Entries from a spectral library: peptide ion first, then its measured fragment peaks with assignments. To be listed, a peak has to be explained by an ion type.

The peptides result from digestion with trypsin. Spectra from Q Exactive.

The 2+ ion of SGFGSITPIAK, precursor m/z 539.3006
(120.081,100%) <imm. F>
(428.287,30%) <y4>
(786.476,27%) <y8>
(129.102,14%) <y1-18>
(218.150,12%) <y2>
(258.145,9%) <int GSI>
(147.113,9%) <y1>
(529.333,8%) <y5>
(145.061,6%) <b2>
(130.087,6%) <y1-17>
Reliability: high

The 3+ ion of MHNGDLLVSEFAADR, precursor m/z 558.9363
(795.367,100%) <y7>
(579.290,79%) <y5>
(175.120,77%) <y1>
(120.081,65%) <imm. F>
(668.283,64%) <b6>
(432.221,50%) <y4>
(781.367,42%) <b7>
(555.199,40%) <b5>
(269.107,37%) <b2>
(894.434,28%) <y8>
(110.072,28%) <imm. H>
(708.330,26%) <y6>
(361.184,24%) <y3>
(217.082,22%) <int SE>
(640.290,19%) <a6>
(189.088,17%) <int SE-28>
(273.120,16%) <y2-17>
(424.158,15%) <int HNGD>
(158.093,13%) <y1-17>
(290.148,12%) <y2>
(651.250,12%) <b6-17>
(753.370,10%) <a7>
(364.149,10%) <int SEF>
(219.113,9%) <int FA>
(383.153,9%) <b3>
(287.098,8%) <int NGD>
(252.108,7%) <int HN>
(764.348,7%) <b7-17>
(199.072,6%) <int SE-18>
Reliability: high

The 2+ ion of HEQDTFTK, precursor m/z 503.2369
(110.072,100%) <imm. H>
(120.081,58%) <imm. F>
(267.109,30%) <b2>
(129.103,29%) <y1-18>
(130.087,24%) <y1-17>
(147.113,24%) <y1>
(510.197,20%) <b4>
(248.161,18%) <y2>
(239.114,15%) <a2>
(593.231,14%) <b5-18>
(611.238,11%) <b5>
(377.157,11%) <b3-18>
(230.151,9%) <y2-18>
(249.098,9%) <b2-18>
(868.404,6%) <y7>
(758.311,5%) <b6>
(496.277,5%) <y4>
(583.247,5%) <a5>
(395.167,5%) <b3>
(395.229,5%) <y3>
(249.124,4%) <int TF>
(221.129,4%) <int TF-28>
(327.130,4%) <int QDT-18>
(1005.466,3%) <precursor>
(345.140,3%) <int QDT>
(740.292,2%) <b6-18>
Reliability: high

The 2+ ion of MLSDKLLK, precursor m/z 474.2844
(129.102,100%) <y1-18>
(217.137,80%) <a2>
(703.438,54%) <y6>
(104.053,51%) <imm. M>
(147.113,46%) <y1>
(130.086,38%) <y1-17>
(444.242,25%) <int LSDK>
(260.197,21%) <y2>
(816.516,20%) <y7>
(373.280,17%) <y3>
(298.139,11%) <int LSD-18>
(331.160,7%) <int SDK>
(316.151,7%) <int LSD>
(245.132,6%) <b2>
Reliability: high